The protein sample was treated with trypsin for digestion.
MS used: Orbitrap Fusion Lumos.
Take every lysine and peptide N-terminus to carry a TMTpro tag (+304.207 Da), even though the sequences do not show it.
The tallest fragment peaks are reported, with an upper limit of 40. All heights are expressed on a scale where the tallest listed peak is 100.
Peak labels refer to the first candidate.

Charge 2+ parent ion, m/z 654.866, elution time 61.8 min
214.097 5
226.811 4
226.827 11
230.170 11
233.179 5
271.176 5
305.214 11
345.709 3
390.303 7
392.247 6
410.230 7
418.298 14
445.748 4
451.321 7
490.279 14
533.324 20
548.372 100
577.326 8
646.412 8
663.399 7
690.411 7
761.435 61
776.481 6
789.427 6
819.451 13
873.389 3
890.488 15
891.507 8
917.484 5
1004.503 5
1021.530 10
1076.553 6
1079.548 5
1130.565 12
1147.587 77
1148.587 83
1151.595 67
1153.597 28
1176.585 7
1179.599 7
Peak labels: [(271.176, "y2-NH3"), (305.214, "whole tag"), (392.247, "b1"), (490.279, "y4"), (577.326, "b3"), (690.411, "b4"), (789.427, "y7"), (819.451, "b5"), (890.488, "b6"), (917.484, "y8"), (1004.503, "b7-NH3"), (1021.530, "b7")]
Likeliest peptide: SQGLEAMIR
Assignment confidence: 0.90
Share of listed intensity explained: 15% | Bonds covered: 7 of 8